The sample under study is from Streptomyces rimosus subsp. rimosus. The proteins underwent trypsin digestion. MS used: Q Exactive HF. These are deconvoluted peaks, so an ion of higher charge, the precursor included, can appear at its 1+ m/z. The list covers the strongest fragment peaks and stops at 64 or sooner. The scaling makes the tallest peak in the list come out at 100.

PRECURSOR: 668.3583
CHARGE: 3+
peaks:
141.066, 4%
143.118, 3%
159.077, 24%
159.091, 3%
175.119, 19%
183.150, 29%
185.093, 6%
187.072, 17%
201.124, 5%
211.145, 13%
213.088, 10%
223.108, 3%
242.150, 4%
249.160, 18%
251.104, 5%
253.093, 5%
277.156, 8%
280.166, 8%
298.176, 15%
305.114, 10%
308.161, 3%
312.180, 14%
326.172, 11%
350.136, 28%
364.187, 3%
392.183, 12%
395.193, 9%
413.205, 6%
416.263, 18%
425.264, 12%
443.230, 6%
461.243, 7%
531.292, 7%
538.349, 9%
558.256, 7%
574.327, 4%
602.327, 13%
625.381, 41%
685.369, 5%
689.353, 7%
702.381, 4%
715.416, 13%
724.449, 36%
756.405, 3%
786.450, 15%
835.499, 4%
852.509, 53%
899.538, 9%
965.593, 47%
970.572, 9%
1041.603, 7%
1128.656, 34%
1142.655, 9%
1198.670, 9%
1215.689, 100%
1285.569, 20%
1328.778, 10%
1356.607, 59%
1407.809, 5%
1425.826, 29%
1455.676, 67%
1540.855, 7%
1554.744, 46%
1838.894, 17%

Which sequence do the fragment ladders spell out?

The neutral mass of the precursor (m/z 668.3583, 3+) is 2002.053 Da.

Series: y; read from: C-terminus; start: water plus a proton (19.018):
y1 175.119: +156.101 = R
y2 312.180: +137.061 = H
y3 425.264: +113.084 = L/I
y4 538.349: +113.085 = L/I
y5 625.381: +87.032 = S
y6 724.449: +99.068 = V
y7 852.509: +128.060 = Q
y8 965.593: +113.084 = L/I
y9 1128.656: +163.063 = Y
y10 1215.689: +87.033 = S
y11 1328.778: +113.089 = L/I
y12 1425.826: +97.048 = P
y13 1540.855: +115.029 = D
Between the last y ion and the whole peptide (MH+): 462.21 = an unresolved gap

The b ions, taken from the N-terminus, build up from a proton (1.007):
b? 187.072: +186.065 = perhaps W, or A + D, or E + G (order unknown)
b? 350.136: +163.064 = Y

b 350.136 plus y 1540.855 differs from the neutral mass plus two protons by 113.08 = L/I

Putting the steps together: [gap 186.065]YLDPLSYLQVSLLHR. This is not a full sequence. Each L may be isoleucine.

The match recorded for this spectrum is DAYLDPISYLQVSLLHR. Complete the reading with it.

186.065 Da is DA, whose residues add up to 186.064.
Whole peptide: calculated 2002.052 Da, measured 2002.053.

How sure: 99%
Fragment ions:
y1 +R: 175.119
y2 +H: 312.180
y3 +L: 425.264
y4 +L: 538.349
y5 +S: 625.381
y6 +V: 724.449
y7 +Q: 852.509
y8 +L: 965.593
y9 +Y: 1128.656
y10 +S: 1215.689
y11 +I: 1328.778
y12 +P: 1425.826
y13 +D: 1540.855
b2 +DA: 187.072
b3 +Y: 350.136
y10-NH3: 1198.670
y12-H2O: 1407.809
a2: 159.077
internal PI-CO: 183.150
internal DP-CO: 185.093
internal IS: 201.124
internal PI: 211.145
internal DP: 213.088
internal SY-CO: 223.108
internal LQ: 242.150
internal YL-CO: 249.160
internal SY: 251.104
internal YL: 277.156
internal PIS-H2O: 280.166
internal PIS: 298.176
internal LDP: 326.172
internal ISY: 364.187
internal YLD: 392.183
internal DPIS: 413.205
internal PISY: 461.243
internal PISYL: 574.327
internal PISYLQ: 702.381